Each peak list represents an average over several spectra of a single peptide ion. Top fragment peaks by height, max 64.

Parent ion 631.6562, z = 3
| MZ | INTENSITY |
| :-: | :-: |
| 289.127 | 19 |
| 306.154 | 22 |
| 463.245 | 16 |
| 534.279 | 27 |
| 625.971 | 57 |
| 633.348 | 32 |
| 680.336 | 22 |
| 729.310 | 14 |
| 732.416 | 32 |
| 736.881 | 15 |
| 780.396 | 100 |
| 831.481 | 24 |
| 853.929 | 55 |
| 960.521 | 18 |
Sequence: WFSLFDHEVVVASATGK
Reliability: high, 99%
Modified residues: none
Monoisotopic mass: 1891.9468 Da
Share of listed intensity explained: 87%
Order not shown by the fragments: L4-H7, S13-K17
Identified fragments:
306.15,a2
463.25,y5
625.97,parent-NH3+++
633.35,y7
680.34,b11++
732.42,y8
736.88,y14++
780.40,y15++
831.48,y9
853.93,y16++
960.52,y10

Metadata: The sample comes from Zea mays. The peptide ions were fragmented by CID.